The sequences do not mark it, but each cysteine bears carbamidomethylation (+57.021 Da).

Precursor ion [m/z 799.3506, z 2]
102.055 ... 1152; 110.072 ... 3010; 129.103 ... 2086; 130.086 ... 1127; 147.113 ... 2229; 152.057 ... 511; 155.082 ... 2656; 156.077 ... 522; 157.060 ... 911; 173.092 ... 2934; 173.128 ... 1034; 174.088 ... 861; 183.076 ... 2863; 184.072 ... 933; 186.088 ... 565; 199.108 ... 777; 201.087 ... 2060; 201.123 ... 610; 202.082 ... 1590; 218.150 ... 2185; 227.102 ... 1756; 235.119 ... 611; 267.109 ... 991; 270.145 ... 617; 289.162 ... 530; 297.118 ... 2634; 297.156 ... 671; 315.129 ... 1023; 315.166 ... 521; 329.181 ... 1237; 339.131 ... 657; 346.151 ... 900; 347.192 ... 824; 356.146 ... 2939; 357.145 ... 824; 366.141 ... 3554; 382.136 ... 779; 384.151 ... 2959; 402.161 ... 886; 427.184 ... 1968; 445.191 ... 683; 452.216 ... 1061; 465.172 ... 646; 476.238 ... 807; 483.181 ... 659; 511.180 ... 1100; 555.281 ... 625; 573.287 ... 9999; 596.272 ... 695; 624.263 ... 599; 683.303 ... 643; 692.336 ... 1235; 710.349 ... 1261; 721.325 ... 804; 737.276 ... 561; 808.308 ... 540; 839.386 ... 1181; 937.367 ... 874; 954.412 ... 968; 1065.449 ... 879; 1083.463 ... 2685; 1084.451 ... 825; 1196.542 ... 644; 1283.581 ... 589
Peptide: EANSIEDEHPEEAK
Reliability: confident, 99%
Next best: -
Formula: C65H100N18O29
Calculated mass: 1596.6904 Da
Precursor mass error: -2.3 ppm
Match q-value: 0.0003
Taxon: Drosophila melanogaster
Residues whose order the peaks leave open: E1-A2
Peak assignments: 102.055 a(1), 110.072 imm H, 129.103 y(1)-H2O, 130.086 y(1)-NH3, 147.113 y(1), 173.092 a(2), 174.088 internal NS-CO, 183.076 b(2)-H2O, 184.072 internal NS-H2O, 186.088 internal AN, 199.108 internal PE-CO, 201.087 b(2), 201.123 y(2)-NH3, 202.082 internal NS, 218.150 y(2), 227.102 internal PE, 235.119 internal HP, 267.109 internal EH, 297.118 b(3)-H2O, 297.156 internal NSI-H2O, 315.129 b(3), 315.166 internal NSI, 329.181 y(3)-H2O, 347.192 y(3), 356.146 internal PEE, 382.136 internal DEH, 384.151 b(4)-H2O, 402.161 b(4), 427.184 internal PEEA, 445.191 internal SIED, 476.238 y(4), 511.180 internal EDEH, 555.281 y(5)-H2O, 573.287 y(5), 692.336 y(6)-H2O, 710.349 y(6), 839.386 y(7), 954.412 y(8), 1065.449 y(9)-H2O, 1083.463 y(9), 1196.542 y(10), 1283.581 y(11)

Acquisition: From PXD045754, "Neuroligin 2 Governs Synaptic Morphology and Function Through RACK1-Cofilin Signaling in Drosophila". The biological source of the sample is Drosophila melanogaster. Sample details: extract: affinity pull-down. Proteins were cut into peptides with trypsin. Fragment spectra were generated by HCD and measured on Q Exactive.